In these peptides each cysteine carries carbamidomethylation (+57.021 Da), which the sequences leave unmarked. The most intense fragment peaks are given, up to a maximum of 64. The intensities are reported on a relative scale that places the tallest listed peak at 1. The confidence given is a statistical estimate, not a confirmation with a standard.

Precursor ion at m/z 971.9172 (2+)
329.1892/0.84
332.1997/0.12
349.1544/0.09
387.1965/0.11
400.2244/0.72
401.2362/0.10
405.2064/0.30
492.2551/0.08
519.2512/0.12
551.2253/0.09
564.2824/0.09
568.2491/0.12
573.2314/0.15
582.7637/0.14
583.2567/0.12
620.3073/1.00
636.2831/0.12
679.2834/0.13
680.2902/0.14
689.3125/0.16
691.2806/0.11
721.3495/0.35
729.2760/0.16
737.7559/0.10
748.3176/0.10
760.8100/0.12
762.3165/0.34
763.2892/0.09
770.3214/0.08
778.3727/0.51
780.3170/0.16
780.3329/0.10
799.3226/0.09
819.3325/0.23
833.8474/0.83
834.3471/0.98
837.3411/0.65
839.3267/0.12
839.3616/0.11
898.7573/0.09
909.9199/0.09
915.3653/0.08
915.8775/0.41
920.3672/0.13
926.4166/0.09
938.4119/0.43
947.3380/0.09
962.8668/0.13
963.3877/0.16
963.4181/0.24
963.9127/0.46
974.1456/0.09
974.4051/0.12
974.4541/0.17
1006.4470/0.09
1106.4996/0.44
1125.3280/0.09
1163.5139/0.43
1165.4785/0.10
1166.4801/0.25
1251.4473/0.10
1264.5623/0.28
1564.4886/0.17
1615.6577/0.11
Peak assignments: y3 = 329.1892 | b3-H2O = 387.1965 | y4 = 400.2244 | b3 = 405.2064 | b5 = 519.2512 | y6 = 620.3073 | b6 = 679.2834 | y7 = 721.3495 | y16-H2O++ = 760.8100 | b7-H2O = 762.3165 | b7-NH3 = 763.2892 | y8 = 778.3727 | b7 = 780.3329 | b8-H2O = 819.3325 | y17++ = 833.8474 | y17++ isotope = 834.3471 | b8 = 837.3411 | y18++ = 915.3653 | y9 = 938.4119 | prec-NH3++ = 963.4181 | prec-NH3++ isotope = 963.9127 | y11 = 1106.4996 | y12 = 1163.5139 | b11 = 1165.4785 | y13 = 1264.5623
Match: LYQGGCTGPACGTGYAPGR
Est. probability: 0.99
Alternative assignments: -
Bond coverage: 13 of 18 | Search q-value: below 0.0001 | Residues the ladder does not order: P9-A10, G14-Y15, P17-R19

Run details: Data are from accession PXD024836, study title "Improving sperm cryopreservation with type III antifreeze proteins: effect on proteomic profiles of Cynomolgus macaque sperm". Proteolytic enzyme: trypsin. Tandem mass spectra were obtained on timsTOF Pro.